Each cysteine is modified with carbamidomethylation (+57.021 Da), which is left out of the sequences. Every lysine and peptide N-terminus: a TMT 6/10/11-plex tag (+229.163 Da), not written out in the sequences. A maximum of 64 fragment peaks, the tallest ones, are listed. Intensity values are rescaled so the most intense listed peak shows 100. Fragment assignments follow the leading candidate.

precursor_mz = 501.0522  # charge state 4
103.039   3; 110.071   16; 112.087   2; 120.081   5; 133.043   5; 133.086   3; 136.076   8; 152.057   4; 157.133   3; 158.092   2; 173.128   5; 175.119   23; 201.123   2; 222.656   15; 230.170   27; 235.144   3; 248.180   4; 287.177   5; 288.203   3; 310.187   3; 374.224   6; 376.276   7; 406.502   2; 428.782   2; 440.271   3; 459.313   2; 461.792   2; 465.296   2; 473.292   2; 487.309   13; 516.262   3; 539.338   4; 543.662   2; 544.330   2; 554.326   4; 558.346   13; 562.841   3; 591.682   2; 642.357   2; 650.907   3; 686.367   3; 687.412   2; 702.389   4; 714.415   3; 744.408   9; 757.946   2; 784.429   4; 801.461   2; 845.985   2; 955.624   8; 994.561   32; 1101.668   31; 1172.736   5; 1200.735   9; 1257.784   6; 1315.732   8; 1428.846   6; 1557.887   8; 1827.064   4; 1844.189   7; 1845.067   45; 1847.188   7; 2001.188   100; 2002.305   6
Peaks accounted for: 175.12 y1, 222.66 y3^2, 287.18 y4^2, 702.39 y5, 801.46 y6, 1257.78 y8, 757.95 y11^2, 374.22 b2, 487.31 b3, 558.35 b4, 744.41 b6, 1101.67 b7, 1200.74 b8, 1428.85 b10, 1557.89 b11, 1827.06 b13, 158.09 y1-NH3, 784.43 y6-NH3, 459.31 a3, 1172.74 a8, 2001.19 prec, 544.33 ADK internal, 112.09 imm(R-NH3), 230.17 cleaved tag
Shortlist: {"GSLAADKVVEEIRR": 0.99}
Calculated mass: 2000.1784 Da; Precursor mass error: +0.6 ppm; Intensity explained: 57%; Protein: Peroxisomal multifunctional enzyme type 2 (HSD17B4, P51659); Residues: 51-64; Organism: Homo sapiens; Measured neutral mass: 2000.180 Da; Stretches of unproven order: G1-S2, A5-D6, I12-R13

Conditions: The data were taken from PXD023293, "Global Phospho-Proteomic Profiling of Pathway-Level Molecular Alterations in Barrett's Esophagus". Source organism: Homo sapiens. Recorded for this sample: material: esophageal biopsy; multiplexed: Barrett's esophagus, paired adjacent normal and non-Barrett's control biopsies. Digested with trypsin. MS/MS acquired on Q Exactive HF-X. The software merged each recognised isotope cluster into one peak at charge 1.